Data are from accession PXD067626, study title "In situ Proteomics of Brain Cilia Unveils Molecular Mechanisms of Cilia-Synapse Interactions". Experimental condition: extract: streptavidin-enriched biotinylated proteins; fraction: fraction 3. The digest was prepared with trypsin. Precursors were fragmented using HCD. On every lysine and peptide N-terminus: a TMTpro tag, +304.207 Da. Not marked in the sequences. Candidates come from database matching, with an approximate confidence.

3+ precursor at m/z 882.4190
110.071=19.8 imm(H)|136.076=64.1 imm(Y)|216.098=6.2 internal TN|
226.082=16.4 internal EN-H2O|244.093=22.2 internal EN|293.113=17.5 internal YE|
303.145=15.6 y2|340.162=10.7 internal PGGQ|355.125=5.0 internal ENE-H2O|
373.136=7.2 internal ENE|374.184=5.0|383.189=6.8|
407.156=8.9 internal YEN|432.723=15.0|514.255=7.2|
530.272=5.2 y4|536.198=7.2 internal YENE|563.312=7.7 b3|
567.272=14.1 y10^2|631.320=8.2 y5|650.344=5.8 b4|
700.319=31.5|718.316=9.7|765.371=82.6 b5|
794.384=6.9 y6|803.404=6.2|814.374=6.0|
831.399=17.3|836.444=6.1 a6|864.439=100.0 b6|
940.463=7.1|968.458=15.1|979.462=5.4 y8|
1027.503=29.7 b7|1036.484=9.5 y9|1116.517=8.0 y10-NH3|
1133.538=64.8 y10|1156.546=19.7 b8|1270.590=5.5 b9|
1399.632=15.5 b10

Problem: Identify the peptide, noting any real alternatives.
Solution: SGNSDVYENEIPGGQYTNLHF (secure)

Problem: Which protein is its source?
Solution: Pyruvate carboxylase, mitochondrial (Pc, Q05920), residues 856 to 876; number of other genes with the same peptide: 1.